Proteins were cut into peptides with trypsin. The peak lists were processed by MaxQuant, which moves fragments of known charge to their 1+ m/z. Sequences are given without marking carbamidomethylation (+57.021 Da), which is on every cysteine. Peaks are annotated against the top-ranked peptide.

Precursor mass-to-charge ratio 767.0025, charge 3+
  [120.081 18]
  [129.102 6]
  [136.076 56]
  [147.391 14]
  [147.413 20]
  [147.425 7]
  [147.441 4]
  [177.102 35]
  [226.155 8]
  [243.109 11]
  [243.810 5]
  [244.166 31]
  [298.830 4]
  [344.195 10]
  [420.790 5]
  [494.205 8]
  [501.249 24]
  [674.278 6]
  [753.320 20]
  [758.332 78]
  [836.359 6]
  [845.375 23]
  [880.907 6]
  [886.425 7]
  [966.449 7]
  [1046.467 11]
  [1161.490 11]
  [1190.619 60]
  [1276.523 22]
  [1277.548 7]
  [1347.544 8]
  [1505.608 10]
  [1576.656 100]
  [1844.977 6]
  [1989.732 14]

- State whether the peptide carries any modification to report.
  The answer is no.

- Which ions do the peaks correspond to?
  120.08 is Imm-F | 129.10 is y(1)-H2O | 136.08 is Imm-Y | 177.10 is a(2) | 226.16 is y(2)-H2O | 243.11 is internal-GNA | 244.17 is y(2) | 501.25 is y(4) | 674.28 is y(11)²⁺ | 753.32 is y(13)²⁺ | 758.33 is y(6) | 836.36 is y(15)-H2O²⁺ | 845.38 is y(15)²⁺ | 880.91 is y(16)²⁺ | 886.43 is y(7) | 1046.47 is y(8) | 1161.49 is y(9) | 1276.52 is y(10) | 1347.54 is y(11) | 1505.61 is y(13) | 1576.66 is y(14)

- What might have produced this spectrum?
  GFYGNAIAGTADDCKPCPCPK, 0.99

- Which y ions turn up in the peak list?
  y2, y4, y6, y7, y8, y9, y10, y11, y13, y14, y15 and y16.

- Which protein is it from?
  Laminin subunit gamma-1 (LOC113499965, A0A7E5W6Z5, Trichoplusia ni), residues 761 to 781.

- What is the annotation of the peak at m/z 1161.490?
  m/z: 1161.490 | Ion: y(9) | Description: the last 9 residues (DCKPCPCPK), charge 1+